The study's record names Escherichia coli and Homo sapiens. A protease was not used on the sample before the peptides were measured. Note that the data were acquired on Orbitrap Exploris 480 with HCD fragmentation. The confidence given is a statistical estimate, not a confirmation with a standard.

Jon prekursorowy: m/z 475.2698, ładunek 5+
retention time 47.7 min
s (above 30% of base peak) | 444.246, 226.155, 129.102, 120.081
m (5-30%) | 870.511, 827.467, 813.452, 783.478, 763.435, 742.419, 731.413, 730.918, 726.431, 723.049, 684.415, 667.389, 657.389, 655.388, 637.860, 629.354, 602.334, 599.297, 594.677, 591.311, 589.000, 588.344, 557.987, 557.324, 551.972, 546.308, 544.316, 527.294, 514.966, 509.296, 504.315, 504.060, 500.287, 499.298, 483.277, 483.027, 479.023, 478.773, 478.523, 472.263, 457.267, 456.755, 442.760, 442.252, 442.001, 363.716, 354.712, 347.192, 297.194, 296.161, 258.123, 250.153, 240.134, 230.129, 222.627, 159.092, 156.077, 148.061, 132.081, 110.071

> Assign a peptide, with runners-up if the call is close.
GERALKAWSVARLSQKFPKAE, probability 0.99

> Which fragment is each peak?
{"148.061": "y1", "347.192": "y3", "444.246": "y4", "222.627": "y4^2", "591.311": "y5", "296.161": "y5^2", "637.860": "y11^2", "730.918": "y13^2", "527.294": "b5", "655.388": "b6", "726.431": "b7", "363.716": "b7^2", "456.755": "b8^2", "763.435": "b14^2", "509.296": "b14^3", "827.467": "b15^2", "551.972": "b15^3", "594.677": "b16^3", "742.419": "b20^3", "629.354": "y11-NH3^2", "354.712": "b7-H2O^2", "499.298": "a5", "226.155": "internal PK", "230.129": "internal AW-CO", "258.123": "internal AW", "297.194": "internal PKA", "120.081": "Imm-F", "159.092": "Imm-W", "731.413": "y13^2 isotope"}

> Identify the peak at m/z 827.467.
The signal at m/z 827.467 corresponds to b15^2, namely the first 15 residues (GERALKAWSVARLSQ), charge 2+.

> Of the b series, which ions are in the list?
b5, b6, b7, b8, b14, b15, b16 and b20.

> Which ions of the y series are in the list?
y1, y3, y4, y5, y11 and y13.